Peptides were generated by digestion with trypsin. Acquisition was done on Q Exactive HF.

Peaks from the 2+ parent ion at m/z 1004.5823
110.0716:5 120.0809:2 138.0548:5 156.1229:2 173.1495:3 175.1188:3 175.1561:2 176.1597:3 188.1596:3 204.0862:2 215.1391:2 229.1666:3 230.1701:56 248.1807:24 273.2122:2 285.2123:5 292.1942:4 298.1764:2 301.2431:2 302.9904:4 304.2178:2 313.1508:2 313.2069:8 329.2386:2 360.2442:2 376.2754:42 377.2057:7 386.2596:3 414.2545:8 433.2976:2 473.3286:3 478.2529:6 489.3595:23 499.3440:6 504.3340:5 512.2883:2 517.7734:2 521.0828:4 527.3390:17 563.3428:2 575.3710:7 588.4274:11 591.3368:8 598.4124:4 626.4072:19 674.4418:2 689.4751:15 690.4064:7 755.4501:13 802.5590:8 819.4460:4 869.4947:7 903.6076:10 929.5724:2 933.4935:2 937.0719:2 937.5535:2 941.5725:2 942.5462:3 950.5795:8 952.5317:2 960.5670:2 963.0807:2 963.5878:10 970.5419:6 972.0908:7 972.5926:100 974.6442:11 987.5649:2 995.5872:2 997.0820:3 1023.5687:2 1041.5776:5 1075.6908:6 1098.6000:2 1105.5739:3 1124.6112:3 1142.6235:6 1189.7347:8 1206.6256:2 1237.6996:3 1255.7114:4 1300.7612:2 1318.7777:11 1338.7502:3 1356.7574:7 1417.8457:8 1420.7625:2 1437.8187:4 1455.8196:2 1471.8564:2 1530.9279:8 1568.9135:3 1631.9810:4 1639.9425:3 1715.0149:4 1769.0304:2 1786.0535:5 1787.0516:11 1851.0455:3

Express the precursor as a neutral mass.
First m/z − 1.00728, then × 2: 2007.150 Da.

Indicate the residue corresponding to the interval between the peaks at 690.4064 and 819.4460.
Taking the difference yields 129.0396, in agreement with glutamate (E), residue mass 129.0426.

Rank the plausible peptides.
(tmt)-M(ox)TLVENTATLTVLK(tmt)
How sure: 0.99
Alternative assignments: -

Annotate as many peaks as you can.
230.1701 → whole tag
376.2754 → y1
377.2057 → b1
414.2545 → b2-CH4SO
478.2529 → b2
489.3595 → y2
527.3390 → b3-CH4SO
563.3428 → a3
588.4274 → y3
591.3368 → b3
626.4072 → b4-CH4SO
689.4751 → y4
690.4064 → b4
755.4501 → b5-CH4SO
802.5590 → y5
819.4460 → b5
869.4947 → b6-CH4SO
903.6076 → y6
933.4935 → b6
970.5419 → b7-CH4SO
972.5926 → precursor-CH4SO^2
974.6442 → y7
995.5872 → precursor-H2O^2
1041.5776 → b8-CH4SO
1075.6908 → y8
1105.5739 → b8
1142.6235 → b9-CH4SO
1189.7347 → y9
1206.6256 → b9
1255.7114 → b10-CH4SO
1300.7612 → y10-H2O
1318.7777 → y10
1356.7574 → b11-CH4SO
1417.8457 → y11
1420.7625 → b11
1455.8196 → b12-CH4SO
1530.9279 → y12
1568.9135 → b13-CH4SO
1631.9810 → y13